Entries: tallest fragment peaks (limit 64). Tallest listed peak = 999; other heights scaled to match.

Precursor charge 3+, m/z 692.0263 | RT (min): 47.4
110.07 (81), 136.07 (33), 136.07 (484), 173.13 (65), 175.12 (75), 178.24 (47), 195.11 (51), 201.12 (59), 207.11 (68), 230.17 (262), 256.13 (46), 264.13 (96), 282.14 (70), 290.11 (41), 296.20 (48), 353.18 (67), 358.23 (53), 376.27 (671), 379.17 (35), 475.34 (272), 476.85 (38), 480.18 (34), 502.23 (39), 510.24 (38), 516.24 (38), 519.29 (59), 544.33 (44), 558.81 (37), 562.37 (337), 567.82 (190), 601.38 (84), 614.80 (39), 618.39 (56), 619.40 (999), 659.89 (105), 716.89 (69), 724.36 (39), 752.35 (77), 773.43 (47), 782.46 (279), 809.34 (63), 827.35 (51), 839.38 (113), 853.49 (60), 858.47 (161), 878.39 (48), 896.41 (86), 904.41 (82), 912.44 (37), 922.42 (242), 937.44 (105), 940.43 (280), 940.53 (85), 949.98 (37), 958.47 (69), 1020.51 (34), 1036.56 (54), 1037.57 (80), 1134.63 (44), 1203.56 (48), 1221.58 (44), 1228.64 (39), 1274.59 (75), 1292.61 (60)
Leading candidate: LSLEGDHSTPPSAYGSVK(tmt) - 0.99
Mods: a TMT 6/10/11-plex tag on K18; Elemental formula: C88[13C]4H145N22[15N]O31; Explained intensity: 76%; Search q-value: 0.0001; Protein match: Annexin (ANXA2, A0ABI8A2I2); Taxon: Felis catus
Labelled peaks:
- Imm-H, 110.07
- Imm-Y, 136.07
- a2, 173.13
- PP internal, 195.11
- b2, 201.12
- intact tag, 230.17
- PSA internal, 256.13
- PPS-18 internal, 264.13
- PPS internal, 282.14
- b3-18, 296.20
- PPSA internal, 353.18
- y1, 376.27
- y2, 475.34
- b10-18^2+, 510.24
- PPSAY internal, 516.24
- y9-18^2+, 558.81
- y3, 562.37
- y9^2+, 567.82
- y4-18, 601.38
- y4, 619.40
- a7, 724.36
- b7, 752.35
- y5, 782.46
- b8, 839.38
- y6, 853.49
- a9, 912.44
- b9-18, 922.42
- b9, 940.43
- y7, 940.53
- y8, 1037.57
- y9, 1134.63
- b12-18, 1203.56
- b12, 1221.58
- b13-18, 1274.59
- b13, 1292.61

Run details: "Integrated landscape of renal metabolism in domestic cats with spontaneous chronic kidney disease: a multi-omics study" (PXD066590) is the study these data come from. The specimen is from Felis catus. Proteins were subjected to digestion with trypsin. Instrument for these spectra: Orbitrap Fusion Lumos.